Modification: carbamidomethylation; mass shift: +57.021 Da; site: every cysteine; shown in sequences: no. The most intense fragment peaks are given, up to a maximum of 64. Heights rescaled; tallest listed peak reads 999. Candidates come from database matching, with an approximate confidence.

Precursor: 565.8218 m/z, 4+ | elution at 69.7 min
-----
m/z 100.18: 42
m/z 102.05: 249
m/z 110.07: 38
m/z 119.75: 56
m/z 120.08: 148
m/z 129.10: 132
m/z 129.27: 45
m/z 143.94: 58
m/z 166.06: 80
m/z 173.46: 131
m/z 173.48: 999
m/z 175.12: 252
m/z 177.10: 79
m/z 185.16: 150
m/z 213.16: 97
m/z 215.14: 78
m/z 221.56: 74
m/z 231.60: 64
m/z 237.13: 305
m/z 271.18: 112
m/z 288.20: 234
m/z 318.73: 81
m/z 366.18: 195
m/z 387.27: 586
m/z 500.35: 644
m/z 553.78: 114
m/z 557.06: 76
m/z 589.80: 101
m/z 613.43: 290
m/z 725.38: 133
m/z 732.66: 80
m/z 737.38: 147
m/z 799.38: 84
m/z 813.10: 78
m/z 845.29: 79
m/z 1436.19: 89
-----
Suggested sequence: VHELEQQNKVLEAELLVLR, probability 90%
Chemical formula: C100H170N28O31
Monoisotopic mass: 2259.2587 Da
Precursor mass error: -0.3 ppm
Explained intensity: 53%
Protein match: Neurofilament light polypeptide (NEFL, P07196)
Species: Homo sapiens
Precursor neutral mass: 2259.258 Da
Fragment matches:
500.35 y4
387.27 y3
237.13 b2
613.43 y5
175.12 y1
102.05 imm(E)
288.20 y2
366.18 b3
185.16 internal-VL-CO
553.78 b9++
271.18 y2-NH3
213.16 internal-VL
110.07 imm(H)

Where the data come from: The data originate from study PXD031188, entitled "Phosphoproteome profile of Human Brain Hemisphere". Taxon: Homo sapiens. Recorded for this sample: material: brain, cerebellar vermis; hemisphere: right; extract: TiO2 phosphopeptide enrichment. The digestion used trypsin. Fragmentation by HCD; spectra measured on Orbitrap Fusion.